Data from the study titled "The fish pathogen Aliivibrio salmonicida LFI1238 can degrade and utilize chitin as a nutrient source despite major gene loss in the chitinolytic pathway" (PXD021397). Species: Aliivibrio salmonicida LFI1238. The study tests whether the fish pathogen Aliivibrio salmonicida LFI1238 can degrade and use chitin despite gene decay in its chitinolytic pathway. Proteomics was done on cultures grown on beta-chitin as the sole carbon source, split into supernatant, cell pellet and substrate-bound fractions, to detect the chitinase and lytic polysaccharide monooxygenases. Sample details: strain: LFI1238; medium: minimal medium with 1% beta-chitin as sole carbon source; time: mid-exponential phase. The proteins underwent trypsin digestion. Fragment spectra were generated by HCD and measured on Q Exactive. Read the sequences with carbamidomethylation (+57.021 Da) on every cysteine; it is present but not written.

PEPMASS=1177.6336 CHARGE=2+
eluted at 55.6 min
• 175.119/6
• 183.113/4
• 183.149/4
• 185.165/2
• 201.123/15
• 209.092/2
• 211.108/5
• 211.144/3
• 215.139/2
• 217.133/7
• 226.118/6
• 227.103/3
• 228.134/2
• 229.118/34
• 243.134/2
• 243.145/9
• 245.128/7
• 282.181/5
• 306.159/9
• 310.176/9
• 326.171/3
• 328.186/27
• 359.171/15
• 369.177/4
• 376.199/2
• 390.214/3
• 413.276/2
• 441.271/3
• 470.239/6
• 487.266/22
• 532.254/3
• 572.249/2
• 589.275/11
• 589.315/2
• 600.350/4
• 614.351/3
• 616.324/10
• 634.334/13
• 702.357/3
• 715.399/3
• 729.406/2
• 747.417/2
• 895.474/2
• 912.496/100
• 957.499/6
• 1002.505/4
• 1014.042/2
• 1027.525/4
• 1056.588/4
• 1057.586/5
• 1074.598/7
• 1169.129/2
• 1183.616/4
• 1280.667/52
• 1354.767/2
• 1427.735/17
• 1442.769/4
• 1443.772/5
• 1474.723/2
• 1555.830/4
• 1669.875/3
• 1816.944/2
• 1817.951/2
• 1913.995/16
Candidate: EVVLPFNKFPGVDPLLGPEMR (confidence 0.99)
Elemental formula: C110H172N26O29S
Calculated mass: 2353.2504 Da
Precursor mass error: +0.9 ppm
Protein: Carbamoyl phosphate synthase large chain (carB, B6END0)
Organism: Aliivibrio salmonicida
Precursor neutral mass: 2353.253 Da
Matched peaks:
• 175.119/6 "y1"
• 183.113/4 "?"
• 183.149/4 "internal LP-CO"
• 185.165/2 "?"
• 201.123/15 "a2"
• 209.092/2 "internal PE-H2O"
• 211.108/5 "b2-H2O"
• 211.144/3 "internal LP"
• 215.139/2 "?"
• 217.133/7 "internal PF-CO"
• 226.118/6 "?"
• 227.103/3 "internal PE"
• 228.134/2 "?"
• 229.118/34 "b2"
• 243.134/2 "?"
• 243.145/9 "internal NK"
• 245.128/7 "internal PF"
• 282.181/5 "?"
• 306.159/9 "y2"
• 310.176/9 "b3-H2O"
• 326.171/3 "internal DPL"
• 328.186/27 "b3"
• 359.171/15 "internal PFN"
• 369.177/4 "internal PGVD"
• 376.199/2 "?"
• 390.214/3 "internal FNK"
• 413.276/2 "a4"
• 441.271/3 "b4"
• 470.239/6 "?"
• 487.266/22 "internal PFNK"
• 532.254/3 "y4"
• 572.249/2 "y5-NH3"
• 589.275/11 "y5"
• 589.315/2 "?"
• 600.350/4 "?"
• 614.351/3 "?"
• 616.324/10 "?"
• 634.334/13 "internal PFNKF"
• 702.357/3 "y6"
• 715.399/3 "?"
• 729.406/2 "?"
• 747.417/2 "?"
• 895.474/2 "y8-NH3"
• 912.496/100 "y8"
• 957.499/6 "y17^2"
• 1002.505/4 "?"
• 1014.042/2 "y18^2"
• 1027.525/4 "y9"
• 1056.588/4 "b9-H2O"
• 1057.586/5 "b9-H2O isotope"
• 1074.598/7 "b9"
• 1169.129/2 "prec-NH3^2"
• 1183.616/4 "y11"
• 1280.667/52 "y12"
• 1354.767/2 "?"
• 1427.735/17 "y13"
• 1442.769/4 "b13"
• 1443.772/5 "b13 isotope"
• 1474.723/2 "?"
• 1555.830/4 "y14"
• 1669.875/3 "y15"
• 1816.944/2 "y16"
• 1817.951/2 "y16 isotope"
• 1913.995/16 "y17"